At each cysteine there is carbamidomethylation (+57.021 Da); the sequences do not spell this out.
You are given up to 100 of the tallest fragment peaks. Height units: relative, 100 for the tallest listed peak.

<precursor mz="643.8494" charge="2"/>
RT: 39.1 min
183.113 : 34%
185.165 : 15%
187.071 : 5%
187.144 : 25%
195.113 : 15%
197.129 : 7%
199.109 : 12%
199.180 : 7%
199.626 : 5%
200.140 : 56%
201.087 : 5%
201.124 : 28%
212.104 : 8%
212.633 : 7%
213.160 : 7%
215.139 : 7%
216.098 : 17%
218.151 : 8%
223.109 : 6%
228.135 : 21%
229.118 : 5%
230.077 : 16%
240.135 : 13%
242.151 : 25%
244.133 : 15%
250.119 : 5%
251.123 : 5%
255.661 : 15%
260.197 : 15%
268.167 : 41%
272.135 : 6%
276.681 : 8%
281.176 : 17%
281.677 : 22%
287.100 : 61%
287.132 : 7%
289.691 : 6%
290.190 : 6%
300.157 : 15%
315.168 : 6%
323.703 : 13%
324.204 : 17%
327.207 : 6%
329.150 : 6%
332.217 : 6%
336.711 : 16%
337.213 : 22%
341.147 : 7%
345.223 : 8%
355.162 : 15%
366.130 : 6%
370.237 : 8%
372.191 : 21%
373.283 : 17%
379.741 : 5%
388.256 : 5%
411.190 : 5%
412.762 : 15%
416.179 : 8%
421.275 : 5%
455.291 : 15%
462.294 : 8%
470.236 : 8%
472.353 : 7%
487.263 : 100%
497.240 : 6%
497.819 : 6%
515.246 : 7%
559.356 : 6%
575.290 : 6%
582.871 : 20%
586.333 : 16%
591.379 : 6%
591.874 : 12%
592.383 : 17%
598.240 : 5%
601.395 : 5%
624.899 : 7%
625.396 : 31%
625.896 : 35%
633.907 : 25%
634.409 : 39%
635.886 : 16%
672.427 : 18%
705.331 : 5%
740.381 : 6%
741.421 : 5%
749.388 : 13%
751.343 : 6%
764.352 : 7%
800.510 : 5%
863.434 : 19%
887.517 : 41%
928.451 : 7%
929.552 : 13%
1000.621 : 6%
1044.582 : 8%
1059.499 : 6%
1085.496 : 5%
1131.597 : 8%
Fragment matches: 260.197 (y2+ +LK), 373.283 (y3+ +L), 472.353 (y4+ +V), 601.395 (y5+ +E), 672.427 (y6+ +A), 887.517 (y8+ +SQ), 1000.621 (y9+ +I), 287.100 (b4+), 598.240 (b7-NH3+)
Top hit: GGGDISQAEVLLK
Conf.: highly likely, 90%
Not ruled out: -
Intensity explained: 12%
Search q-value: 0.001
Neutral mass: 1285.684 Da

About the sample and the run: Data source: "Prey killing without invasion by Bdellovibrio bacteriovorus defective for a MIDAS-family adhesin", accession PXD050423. Urea denaturation, TCEP reduction, chloroacetamide alkylation, LysC and trypsin digestion, C18 stage-tip desalting; nanoLC (C18, 120 min gradient) on Q Exactive, DDA, HCD. Sample conditions: organism: Escherichia coli prey with Bdellovibrio bacteriovorus predator; strain: B. bacteriovorus HD100 Δbd0875 on E. coli S17-1; material: empty bdelloplasts enriched by Percoll gradient; genotype: predator deletion of bd0875 (MIDAS adhesin). Digested with trypsin. MS2 spectra: HCD, acquired on Q Exactive.